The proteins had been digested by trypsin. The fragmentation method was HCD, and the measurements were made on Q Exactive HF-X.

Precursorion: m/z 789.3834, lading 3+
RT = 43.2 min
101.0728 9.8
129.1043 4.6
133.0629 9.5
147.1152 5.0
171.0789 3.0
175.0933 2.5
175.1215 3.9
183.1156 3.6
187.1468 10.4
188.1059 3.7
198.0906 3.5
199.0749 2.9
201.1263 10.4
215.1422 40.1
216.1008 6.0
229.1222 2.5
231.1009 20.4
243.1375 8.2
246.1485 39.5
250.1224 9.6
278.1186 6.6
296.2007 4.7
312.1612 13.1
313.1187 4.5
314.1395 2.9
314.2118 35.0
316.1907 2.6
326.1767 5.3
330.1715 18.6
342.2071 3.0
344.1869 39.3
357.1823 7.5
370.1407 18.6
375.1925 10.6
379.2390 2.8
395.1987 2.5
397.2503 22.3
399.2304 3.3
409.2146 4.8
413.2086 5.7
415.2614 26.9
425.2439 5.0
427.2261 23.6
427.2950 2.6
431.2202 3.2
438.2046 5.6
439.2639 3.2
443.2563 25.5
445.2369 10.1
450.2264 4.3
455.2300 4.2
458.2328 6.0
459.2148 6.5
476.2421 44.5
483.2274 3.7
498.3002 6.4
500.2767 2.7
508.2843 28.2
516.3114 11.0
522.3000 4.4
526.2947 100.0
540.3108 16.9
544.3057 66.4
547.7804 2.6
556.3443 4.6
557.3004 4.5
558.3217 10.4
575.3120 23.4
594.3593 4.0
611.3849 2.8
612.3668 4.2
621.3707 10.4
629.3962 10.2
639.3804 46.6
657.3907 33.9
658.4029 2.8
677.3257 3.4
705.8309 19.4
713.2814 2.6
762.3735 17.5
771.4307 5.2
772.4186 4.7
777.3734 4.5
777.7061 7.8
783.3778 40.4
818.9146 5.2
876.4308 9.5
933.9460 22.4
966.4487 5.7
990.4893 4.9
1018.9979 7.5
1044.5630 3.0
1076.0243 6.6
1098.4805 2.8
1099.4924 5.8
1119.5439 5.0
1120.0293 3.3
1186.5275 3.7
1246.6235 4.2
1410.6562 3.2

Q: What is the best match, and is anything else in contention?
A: QSNGLDDILGGSDKSEQTASTDK, confident

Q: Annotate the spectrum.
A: 783.3778: precursor-H2O³⁺, 933.9460: y18²⁺, 705.8309: y14²⁺, 370.1407: b4-NH3, 762.3735: y15²⁺, 101.0728: a1, 876.4308: y17²⁺, 1018.9979: y20²⁺, 1076.0243: y21²⁺, 216.1008: b2, 966.4487: y9, 818.9146: y16²⁺, 1119.5439: y22²⁺, 147.1152: y1, 990.4893: y19²⁺, 129.1043: y1-H2O, 313.1187: b3-NH3, 450.2264: y4, 483.2274: b5-NH3, 188.1059: a2, 198.0906: b2-H2O, 677.3257: y13²⁺, 1410.6562: y14, 199.0749: b2-NH3, 713.2814: b7-NH3, 547.7804: y10²⁺

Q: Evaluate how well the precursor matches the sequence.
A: The m/z should be 789.3700 in theory, so the error is +17.0 ppm.

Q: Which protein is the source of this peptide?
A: Serine protease (CNY62_05420, A0A1D2LMJ5, Brochothrix thermosphacta), residues 121 to 143.

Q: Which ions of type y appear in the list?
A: y1, y4, y9, y10, y13, y14, y15, y16, y17, y18, y19, y20, y21 and y22.